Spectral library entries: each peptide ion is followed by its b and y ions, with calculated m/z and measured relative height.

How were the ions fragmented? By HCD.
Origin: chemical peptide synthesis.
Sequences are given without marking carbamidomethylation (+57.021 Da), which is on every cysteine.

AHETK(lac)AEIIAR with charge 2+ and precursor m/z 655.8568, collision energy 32
(175.119, 280) [y1],(209.103, 999) [b2],(246.156, 68) [y2],(338.146, 326) [b3],(359.240, 41) [y3],(439.194, 67) [b4]
(472.324, 66) [y4],(601.367, 56) [y5],(620.338, 356) [y10^2+],(639.310, 183) [b5],(672.404, 203) [y6],(710.347, 31) [b6]
(839.389, 69) [b7],(872.520, 194) [y7],(973.568, 428) [y8],(1065.557, 5) [b9],(1102.610, 488) [y9]

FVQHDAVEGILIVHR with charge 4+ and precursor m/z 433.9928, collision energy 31
(156.593, 42) [y2^2+],(175.119, 392) [y1],(206.127, 133) [y3^2+],(247.144, 105) [b2],(256.634, 26) [b4^2+],(262.669, 150) [y4^2+]
(312.178, 295) [y2],(314.148, 65) [b5^2+],(319.211, 161) [y5^2+],(349.666, 52) [b6^2+],(375.203, 17) [b3],(375.753, 34) [y6^2+]
(399.201, 15) [b7^2+],(404.264, 51) [y7^2+],(411.246, 999) [y3],(453.589, 3) [y12^3+],(463.722, 17) [b8^2+],(468.785, 60) [y8^2+]
(492.233, 51) [b9^2+],(512.262, 44) [b4],(518.319, 31) [y9^2+],(524.330, 715) [y4],(548.775, 12) [b10^2+],(611.351, 9) [y11^2+]
(627.289, 56) [b5],(637.414, 552) [y5],(679.881, 2) [y12^2+],(698.326, 187) [b6],(711.393, 2) [b13^2+],(743.910, 6) [y13^2+]
(750.498, 15) [y6],(797.394, 86) [b7],(807.520, 52) [y7],(926.437, 26) [b8],(936.562, 39) [y8],(983.458, 185) [b9]
(1035.631, 14) [y9],(1096.542, 78) [b10],(1106.668, 4) [y10],(1209.626, 29) [b11]

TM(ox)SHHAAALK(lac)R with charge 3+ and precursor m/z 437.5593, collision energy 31
(175.119, 237) [y1],(237.094, 56) [b4^2+],(244.663, 25) [y3^2+],(249.090, 196) [b2],(280.182, 53) [y4^2+],(305.624, 168) [b5^2+]
(315.700, 30) [y5^2+],(336.122, 72) [b3],(341.142, 250) [b6^2+],(351.219, 18) [y6^2+],(375.235, 387) [y2],(376.661, 63) [b7^2+]
(419.748, 542) [y7^2+],(468.721, 28) [b9^2+],(473.181, 152) [b4],(488.278, 73) [y8^2+],(488.319, 441) [y3],(531.794, 779) [y9^2+]
(559.356, 978) [y4],(605.311, 314) [y10^2+],(610.240, 195) [b5],(630.393, 999) [y5],(701.430, 735) [y6],(752.314, 5) [b7]
(823.352, 43) [b8],(838.489, 655) [y7],(936.436, 8) [b9],(975.548, 13) [y8]